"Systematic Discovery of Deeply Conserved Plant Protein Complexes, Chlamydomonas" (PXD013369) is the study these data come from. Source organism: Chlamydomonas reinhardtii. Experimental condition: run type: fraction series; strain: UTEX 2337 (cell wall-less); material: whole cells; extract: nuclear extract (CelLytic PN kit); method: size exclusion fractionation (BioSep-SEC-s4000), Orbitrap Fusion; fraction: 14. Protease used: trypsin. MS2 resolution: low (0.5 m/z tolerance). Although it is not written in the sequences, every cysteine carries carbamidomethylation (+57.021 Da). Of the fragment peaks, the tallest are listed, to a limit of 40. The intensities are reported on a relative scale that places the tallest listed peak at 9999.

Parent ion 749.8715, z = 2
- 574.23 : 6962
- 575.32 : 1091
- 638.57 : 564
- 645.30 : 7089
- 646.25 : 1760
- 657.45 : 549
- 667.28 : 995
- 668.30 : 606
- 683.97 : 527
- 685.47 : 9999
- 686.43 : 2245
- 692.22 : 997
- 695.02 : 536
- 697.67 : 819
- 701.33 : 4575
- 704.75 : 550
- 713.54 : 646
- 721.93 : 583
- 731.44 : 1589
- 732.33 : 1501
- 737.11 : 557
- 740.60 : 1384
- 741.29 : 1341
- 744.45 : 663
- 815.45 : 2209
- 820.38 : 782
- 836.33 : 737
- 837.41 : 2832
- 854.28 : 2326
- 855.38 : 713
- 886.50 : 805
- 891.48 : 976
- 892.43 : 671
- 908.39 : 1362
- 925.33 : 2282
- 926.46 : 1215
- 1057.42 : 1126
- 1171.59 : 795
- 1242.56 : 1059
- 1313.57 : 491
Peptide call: NAAANGNAAVAPASSGR (confident)
PTMs: none
Formula: C59H99N23O23
Calculated monoisotopic mass: 1497.7284 Da
Mass error: +0.0 ppm
Matched intensity: 57%
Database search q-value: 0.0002
Source protein: Uncharacterized protein (CHLRE_10g428050v5, A0A2K3D9M9)
Location: 890-906
Organism: Chlamydomonas reinhardtii
Observed mass: 1497.728 Da
Stretches of unproven order: N1-A2, G6-N7, P12-R17
Interpreted peaks:
574.23  y6
645.30  y7
744.45  y8
815.45  y9
886.50  y10
1057.42  y12
1171.59  y13
1242.56  y14
1313.57  y15
657.45  y15(2+)
854.28  b10
925.33  b11
667.28  b8-NH3
737.11  b9-H2O
836.33  b10-H2O
837.41  b10-NH3
908.39  b11-NH3
740.60  prec-H2O(2+)
575.32  y6 iso1
646.25  y7 iso1
855.38  b10 iso1
926.46  b11 iso1